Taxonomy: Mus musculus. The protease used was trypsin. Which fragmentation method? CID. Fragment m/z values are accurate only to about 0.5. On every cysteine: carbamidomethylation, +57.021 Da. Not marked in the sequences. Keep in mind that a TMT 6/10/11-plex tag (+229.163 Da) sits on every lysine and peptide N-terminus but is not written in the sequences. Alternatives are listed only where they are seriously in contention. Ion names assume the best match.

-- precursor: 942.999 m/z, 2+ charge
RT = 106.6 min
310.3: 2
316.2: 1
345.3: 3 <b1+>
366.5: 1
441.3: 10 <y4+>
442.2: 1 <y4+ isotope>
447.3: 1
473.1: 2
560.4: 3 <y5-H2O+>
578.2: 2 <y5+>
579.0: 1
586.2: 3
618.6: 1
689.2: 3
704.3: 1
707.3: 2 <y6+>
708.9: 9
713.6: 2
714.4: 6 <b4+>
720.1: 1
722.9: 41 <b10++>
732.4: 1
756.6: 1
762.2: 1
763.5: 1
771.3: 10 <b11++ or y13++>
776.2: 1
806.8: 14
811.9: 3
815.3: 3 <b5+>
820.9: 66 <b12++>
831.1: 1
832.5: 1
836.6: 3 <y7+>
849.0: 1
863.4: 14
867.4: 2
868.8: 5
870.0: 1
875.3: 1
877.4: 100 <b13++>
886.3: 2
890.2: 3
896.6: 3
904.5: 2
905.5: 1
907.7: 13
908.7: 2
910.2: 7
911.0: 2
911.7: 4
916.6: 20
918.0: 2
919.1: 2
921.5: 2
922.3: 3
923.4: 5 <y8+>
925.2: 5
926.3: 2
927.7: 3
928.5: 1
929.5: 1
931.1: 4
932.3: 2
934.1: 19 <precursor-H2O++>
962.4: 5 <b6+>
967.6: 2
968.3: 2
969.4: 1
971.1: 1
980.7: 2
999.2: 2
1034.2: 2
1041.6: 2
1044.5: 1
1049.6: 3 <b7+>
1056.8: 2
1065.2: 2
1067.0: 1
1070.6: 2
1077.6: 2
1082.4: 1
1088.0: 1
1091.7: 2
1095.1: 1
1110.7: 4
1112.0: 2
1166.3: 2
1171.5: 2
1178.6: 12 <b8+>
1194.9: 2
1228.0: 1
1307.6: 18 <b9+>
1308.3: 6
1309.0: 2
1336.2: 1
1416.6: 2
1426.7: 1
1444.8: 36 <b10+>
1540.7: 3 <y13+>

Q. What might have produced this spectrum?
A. DQLQTFSEEHPVLL
Confidence: 0.99
Next best: nothing close

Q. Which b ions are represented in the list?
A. b1, b4, b5, b6, b7, b8, b9, b10, b12 and b13.